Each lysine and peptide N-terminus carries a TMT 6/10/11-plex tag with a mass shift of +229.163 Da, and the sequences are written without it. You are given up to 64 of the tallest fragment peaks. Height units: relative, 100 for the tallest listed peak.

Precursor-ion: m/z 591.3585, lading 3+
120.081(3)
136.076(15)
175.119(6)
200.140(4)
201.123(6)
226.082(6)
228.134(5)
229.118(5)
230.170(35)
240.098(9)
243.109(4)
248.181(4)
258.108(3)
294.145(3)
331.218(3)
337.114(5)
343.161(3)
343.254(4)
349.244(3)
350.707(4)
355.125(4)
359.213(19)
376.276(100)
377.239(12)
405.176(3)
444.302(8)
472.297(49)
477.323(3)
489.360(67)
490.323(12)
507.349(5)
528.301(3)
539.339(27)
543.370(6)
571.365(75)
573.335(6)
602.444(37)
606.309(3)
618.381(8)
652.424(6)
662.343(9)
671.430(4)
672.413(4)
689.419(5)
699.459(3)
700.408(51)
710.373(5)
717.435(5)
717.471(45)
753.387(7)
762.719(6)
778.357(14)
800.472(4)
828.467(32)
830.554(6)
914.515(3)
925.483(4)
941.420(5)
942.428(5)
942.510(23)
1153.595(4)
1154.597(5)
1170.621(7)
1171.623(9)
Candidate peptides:
  EIVEQNLDLLK (confidence 99%)
PTMs: only the fixed ones
Molecular formula: C74[13C]8H140N16[15N]2O24
Calculated monoisotopic mass: 1771.0497 Da
Share of listed intensity explained: 75%
Backbone bonds with an ion: 10 of 10
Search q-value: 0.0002
Source protein: Lipid droplet-associated hydrolase (sturkopf, Q9W0H3)
Location: 237-247
Taxon: Drosophila melanogaster
Precursor neutral mass: 1771.054 Da
Stretches of unproven order: none
Annotated peaks: [(200.14, "int. NL-28"), (201.12, "int. VE-28"), (228.13, "int. NL"), (229.12, "int. VE"), (230.17, "tag ion"), (240.10, "int. EQ-18"), (243.11, "int. QN"), (258.11, "int. EQ"), (331.22, "a1"), (343.16, "int. NLD"), (359.21, "b1"), (376.28, "y1"), (444.30, "a2"), (472.30, "b2"), (489.36, "y2"), (543.37, "a3"), (571.37, "b3"), (602.44, "y3"), (672.41, "a4"), (699.46, "y4-18"), (700.41, "b4"), (717.47, "y4"), (800.47, "a5"), (828.47, "b5"), (830.55, "y5"), (914.52, "a6"), (925.48, "b6-17"), (942.51, "b6"), (1153.60, "b8-17"), (1154.60, "b8-17+i"), (1170.62, "b8"), (1171.62, "b8+i")]

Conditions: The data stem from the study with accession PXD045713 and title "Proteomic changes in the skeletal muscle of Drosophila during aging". The sample under study is from Drosophila melanogaster. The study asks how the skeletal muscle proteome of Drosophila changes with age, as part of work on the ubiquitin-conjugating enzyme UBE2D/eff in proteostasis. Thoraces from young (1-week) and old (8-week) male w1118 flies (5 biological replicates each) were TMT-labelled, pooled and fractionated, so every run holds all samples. Sample conditions: run type: fraction series; strain: w1118; material: thorax (skeletal muscle), male; mixed conditions: age 1 week and 8 weeks; fraction: 15. The sample was digested using trypsin. Acquired on Orbitrap Fusion with HCD.